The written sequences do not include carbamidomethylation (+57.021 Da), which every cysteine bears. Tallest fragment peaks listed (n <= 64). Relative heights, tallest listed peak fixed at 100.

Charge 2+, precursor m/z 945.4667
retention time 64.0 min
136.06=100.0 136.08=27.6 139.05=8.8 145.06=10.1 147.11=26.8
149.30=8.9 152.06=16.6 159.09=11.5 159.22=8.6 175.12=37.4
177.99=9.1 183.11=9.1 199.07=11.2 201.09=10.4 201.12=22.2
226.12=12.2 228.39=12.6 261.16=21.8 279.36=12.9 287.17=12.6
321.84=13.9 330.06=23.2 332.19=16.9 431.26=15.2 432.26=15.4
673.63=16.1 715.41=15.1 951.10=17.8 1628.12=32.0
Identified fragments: 147.11 (y1), 159.09 (W immonium), 183.11 (b2-H2O), 201.12 (b2), 261.16 (y2), 332.19 (y3), 431.26 (y4)
Hits:
* LSTDLDNAAATWEAVANK | very likely
Modifications: none
Elemental formula: C81H128N22O30
Calculated monoisotopic mass: 1888.9167 Da
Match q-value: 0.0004
Neutral mass: 1888.919 Da

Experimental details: The sample: organism: Bacillus sp. Digested with trypsin.